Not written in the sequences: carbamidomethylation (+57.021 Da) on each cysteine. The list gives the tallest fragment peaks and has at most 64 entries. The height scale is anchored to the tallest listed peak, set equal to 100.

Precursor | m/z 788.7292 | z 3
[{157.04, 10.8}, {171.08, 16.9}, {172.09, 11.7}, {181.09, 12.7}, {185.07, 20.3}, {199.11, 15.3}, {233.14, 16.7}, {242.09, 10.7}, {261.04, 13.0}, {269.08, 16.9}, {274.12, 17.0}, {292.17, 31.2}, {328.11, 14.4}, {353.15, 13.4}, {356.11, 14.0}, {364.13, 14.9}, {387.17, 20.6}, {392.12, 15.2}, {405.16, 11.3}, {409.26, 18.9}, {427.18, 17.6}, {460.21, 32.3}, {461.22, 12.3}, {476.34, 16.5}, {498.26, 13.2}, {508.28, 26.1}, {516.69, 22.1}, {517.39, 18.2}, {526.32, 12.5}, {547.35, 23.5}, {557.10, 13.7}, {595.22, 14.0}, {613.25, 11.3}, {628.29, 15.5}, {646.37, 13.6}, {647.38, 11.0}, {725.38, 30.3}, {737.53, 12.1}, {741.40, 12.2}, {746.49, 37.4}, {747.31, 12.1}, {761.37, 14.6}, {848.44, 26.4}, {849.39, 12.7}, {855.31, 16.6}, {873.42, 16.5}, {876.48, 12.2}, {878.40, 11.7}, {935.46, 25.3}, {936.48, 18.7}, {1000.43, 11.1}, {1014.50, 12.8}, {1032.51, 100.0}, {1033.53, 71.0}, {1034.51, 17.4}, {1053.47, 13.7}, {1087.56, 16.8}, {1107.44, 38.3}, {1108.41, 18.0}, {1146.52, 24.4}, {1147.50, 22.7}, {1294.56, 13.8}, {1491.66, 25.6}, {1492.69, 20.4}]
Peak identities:
ion	m/z
b4	269.08
y2-H2O or y5++	274.12
y2	292.17
a5	328.11
b5	356.11
y3-H2O	387.17
y3	405.16
b6	427.18
y4	476.34
a7 or y14+++	498.26
b7	526.32
y5	547.35
b8-H2O	595.22
b8	613.25
y6	646.37
y14-H2O++	737.53
y14++	746.49
y7	761.37
y8	848.44
y8 isotope	849.39
b10-H2O	855.31
b10	873.42
y16++	876.48
y9	935.46
y9 isotope	936.48
y10-H2O	1014.50
y10	1032.51
y10 isotope	1033.53
b12-H2O	1053.47
y11	1146.52
y14	1491.66
y14 isotope	1492.69
Rank 1: GGPGSAVSPYPTFNPSSDVAALHK[+8.0142] (99%)
Formula: C99[13C]6H158N26[15N]2O34; Calculated monoisotopic mass: 2363.1637 Da; Precursor error: +0.9 ppm; Bonds covered: 16 of 23; Protein's organism: Homo sapiens; Observed mass: 2363.166 Da; Order taken from the database: G1-G4, P9-Y10, P11-F13, H23-K24

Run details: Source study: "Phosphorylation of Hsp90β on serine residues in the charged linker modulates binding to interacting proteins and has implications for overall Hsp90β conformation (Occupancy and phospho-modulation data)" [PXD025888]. The sample derives from Homo sapiens. The mass spectrometer was Orbitrap Fusion. The fragment scans are low resolution (about ±0.5 m/z).